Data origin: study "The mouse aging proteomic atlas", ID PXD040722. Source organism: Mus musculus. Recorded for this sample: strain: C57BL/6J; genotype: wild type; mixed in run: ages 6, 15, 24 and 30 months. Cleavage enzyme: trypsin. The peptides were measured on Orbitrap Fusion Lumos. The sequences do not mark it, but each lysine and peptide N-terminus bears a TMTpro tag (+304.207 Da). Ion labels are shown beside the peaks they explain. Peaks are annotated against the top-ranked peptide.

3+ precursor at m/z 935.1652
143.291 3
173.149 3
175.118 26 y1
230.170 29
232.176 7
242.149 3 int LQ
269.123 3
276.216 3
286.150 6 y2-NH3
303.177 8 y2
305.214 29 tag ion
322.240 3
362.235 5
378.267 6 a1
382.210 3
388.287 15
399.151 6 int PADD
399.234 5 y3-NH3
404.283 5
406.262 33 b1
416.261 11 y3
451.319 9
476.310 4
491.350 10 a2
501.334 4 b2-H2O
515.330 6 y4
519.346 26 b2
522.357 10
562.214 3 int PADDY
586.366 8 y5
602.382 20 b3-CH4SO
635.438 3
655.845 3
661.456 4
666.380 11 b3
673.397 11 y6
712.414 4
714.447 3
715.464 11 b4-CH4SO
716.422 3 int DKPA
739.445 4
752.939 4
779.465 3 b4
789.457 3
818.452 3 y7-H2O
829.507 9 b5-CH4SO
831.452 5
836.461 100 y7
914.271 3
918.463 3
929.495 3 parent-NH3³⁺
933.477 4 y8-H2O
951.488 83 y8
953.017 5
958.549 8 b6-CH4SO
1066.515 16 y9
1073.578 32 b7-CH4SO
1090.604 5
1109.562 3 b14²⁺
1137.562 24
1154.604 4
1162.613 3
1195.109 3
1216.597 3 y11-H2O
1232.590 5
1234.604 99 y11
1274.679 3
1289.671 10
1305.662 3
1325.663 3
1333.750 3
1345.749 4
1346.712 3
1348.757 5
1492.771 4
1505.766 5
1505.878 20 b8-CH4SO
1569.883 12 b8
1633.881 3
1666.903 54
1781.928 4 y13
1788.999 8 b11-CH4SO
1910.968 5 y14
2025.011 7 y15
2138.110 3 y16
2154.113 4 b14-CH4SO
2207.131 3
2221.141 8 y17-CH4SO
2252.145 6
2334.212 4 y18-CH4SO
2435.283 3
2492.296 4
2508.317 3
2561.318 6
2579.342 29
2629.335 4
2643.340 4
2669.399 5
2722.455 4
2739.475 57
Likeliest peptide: TLM(+15.99)LNEDKPADDYSAVLQR (99%)
Mass error: +0.7 ppm; Bonds covered: 16 of 18; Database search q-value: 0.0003; Species: Mus musculus; Precursor neutral mass: 2802.474 Da; Order not shown by the fragments: D7-K8, P9-A10